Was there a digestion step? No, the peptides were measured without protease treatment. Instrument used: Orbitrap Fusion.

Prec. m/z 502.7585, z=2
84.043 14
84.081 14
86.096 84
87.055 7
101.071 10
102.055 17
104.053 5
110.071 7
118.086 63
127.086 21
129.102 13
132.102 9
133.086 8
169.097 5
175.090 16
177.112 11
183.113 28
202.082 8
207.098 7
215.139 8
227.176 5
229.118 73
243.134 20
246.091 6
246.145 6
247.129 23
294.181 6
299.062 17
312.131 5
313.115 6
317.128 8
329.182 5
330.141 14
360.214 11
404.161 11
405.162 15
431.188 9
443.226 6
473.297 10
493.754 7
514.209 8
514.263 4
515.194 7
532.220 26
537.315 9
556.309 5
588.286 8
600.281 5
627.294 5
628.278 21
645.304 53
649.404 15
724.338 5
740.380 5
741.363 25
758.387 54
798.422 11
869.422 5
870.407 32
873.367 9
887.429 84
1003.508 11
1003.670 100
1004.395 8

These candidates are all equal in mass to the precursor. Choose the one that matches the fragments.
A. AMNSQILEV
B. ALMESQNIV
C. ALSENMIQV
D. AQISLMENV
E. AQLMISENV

Option A.

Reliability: 99%
Annotation: 86.10 -> immonium L/I, 87.06 -> immonium N, 101.07 -> immonium Q, 102.06 -> immonium E, 104.05 -> immonium M, 118.09 -> y1, 175.09 -> a2, 202.08 -> int NS, 215.14 -> int LE-CO, 227.18 -> int IL, 229.12 -> y2-H2O, 243.13 -> int LE, 246.09 -> int MN, 247.13 -> y2, 312.13 -> int NSQ-H2O, 317.13 -> b3, 329.18 -> int SQI, 330.14 -> int NSQ, 360.21 -> y3, 404.16 -> b4, 443.23 -> int NSQI, 473.30 -> y4, 493.75 -> prec-H2O++, 514.21 -> b5-H2O, 515.19 -> b5-NH3, 532.22 -> b5, 627.29 -> b6-H2O, 628.28 -> b6-NH3, 645.30 -> b6, 740.38 -> b7-H2O, 741.36 -> b7-NH3, 758.39 -> b7, 869.42 -> b8-H2O, 870.41 -> b8-NH3, 887.43 -> b8